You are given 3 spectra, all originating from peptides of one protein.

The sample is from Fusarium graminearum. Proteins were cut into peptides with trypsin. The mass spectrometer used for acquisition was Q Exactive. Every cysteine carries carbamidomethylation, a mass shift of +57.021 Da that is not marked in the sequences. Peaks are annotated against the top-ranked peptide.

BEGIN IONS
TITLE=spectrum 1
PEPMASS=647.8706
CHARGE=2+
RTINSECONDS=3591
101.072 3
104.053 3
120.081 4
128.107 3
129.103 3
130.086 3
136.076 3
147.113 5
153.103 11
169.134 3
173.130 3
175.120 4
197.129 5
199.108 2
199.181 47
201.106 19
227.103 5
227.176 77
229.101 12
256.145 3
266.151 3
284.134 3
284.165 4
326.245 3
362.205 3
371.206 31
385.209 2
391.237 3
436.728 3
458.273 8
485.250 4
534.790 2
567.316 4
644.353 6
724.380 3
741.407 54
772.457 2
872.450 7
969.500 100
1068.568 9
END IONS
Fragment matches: 175.120 y(1), 458.273 y(4), 644.353 y(5), 741.407 y(6), 371.206 y(6)²⁺, 872.450 y(7), 436.728 y(7)²⁺, 969.500 y(8), 485.250 y(8)²⁺, 1068.568 y(9), 534.790 y(9)²⁺, 227.176 b(2), 326.245 b(3), 724.380 y(6)-NH3, 362.205 y(6)-H2O²⁺, 199.181 a(2), 169.134 internal VP-CO, 197.129 internal VP, 201.106 internal PM-CO, 229.101 internal PM, 104.053 immonium M
Match: ILVPMPWSPVR [secure, 99%]

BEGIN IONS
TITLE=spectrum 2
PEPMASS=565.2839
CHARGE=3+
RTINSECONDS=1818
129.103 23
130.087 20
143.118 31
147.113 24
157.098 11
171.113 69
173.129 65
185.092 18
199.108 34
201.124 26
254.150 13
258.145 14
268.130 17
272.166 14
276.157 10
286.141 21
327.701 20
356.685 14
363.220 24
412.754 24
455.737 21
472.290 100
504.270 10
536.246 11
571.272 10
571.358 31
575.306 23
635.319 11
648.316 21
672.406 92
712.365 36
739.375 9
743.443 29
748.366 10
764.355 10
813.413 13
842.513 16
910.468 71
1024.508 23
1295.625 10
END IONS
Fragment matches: 147.113 y(1), 276.157 y(2), 504.270 y(4), 575.306 y(5), 712.365 y(6), 356.685 y(6)²⁺, 813.413 y(7), 910.468 y(8), 455.737 y(8)²⁺, 1024.508 y(9), 1295.625 y(12), 648.316 y(12)²⁺, 199.108 b(2), 286.141 b(3), 571.272 b(6), 129.103 y(1)-H2O, 130.087 y(1)-NH3, 739.375 y(14)-H2O²⁺, 268.130 b(3)-H2O, 171.113 a(2), 258.145 a(3), 157.098 internal PS-CO, 173.129 internal SI-CO, 185.092 internal PS, 201.124 internal SI, 536.246 internal PTHAE, 635.319 internal PTHAEV
Match: TPSIGDVNPTHAEVEK [secure, 99%]

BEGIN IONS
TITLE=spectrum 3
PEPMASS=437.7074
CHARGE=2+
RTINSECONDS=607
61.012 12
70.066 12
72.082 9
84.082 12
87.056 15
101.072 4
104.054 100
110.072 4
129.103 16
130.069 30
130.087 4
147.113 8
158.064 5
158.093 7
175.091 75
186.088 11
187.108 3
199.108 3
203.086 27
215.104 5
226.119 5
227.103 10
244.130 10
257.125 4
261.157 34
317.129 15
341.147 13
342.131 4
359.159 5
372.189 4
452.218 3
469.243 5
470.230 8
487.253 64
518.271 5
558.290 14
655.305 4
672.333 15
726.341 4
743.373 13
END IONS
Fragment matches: 147.113 y(1), 261.157 y(2), 487.253 y(4), 244.130 y(4)²⁺, 558.290 y(5), 672.333 y(6), 743.373 y(7), 372.189 y(7)²⁺, 203.086 b(2), 317.129 b(3), 129.103 y(1)-H2O, 130.087 y(1)-NH3, 469.243 y(4)-H2O, 470.230 y(4)-NH3, 655.305 y(6)-NH3, 726.341 y(7)-NH3, 175.091 a(2), 158.093 internal AN-CO, 186.088 internal AN, 199.108 internal PE-CO, 227.103 internal PE, 257.125 internal ANA, 341.147 internal PEN, 70.066 immonium P, 84.082 immonium K-NH3, 87.056 immonium N, 104.054 immonium M
Match: MANAPENK [secure, 99%]

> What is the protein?
NIPSNAP domain-containing protein (FUG_LOCUS392053, A0A2H3GL25, Gibberella zeae).

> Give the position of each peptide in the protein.
TPSIGDVNPTHAEVEK (31-46), MANAPENK (169-176), ILVPMPWSPVR (344-354).

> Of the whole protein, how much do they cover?
Coverage 10% (35/354 residues).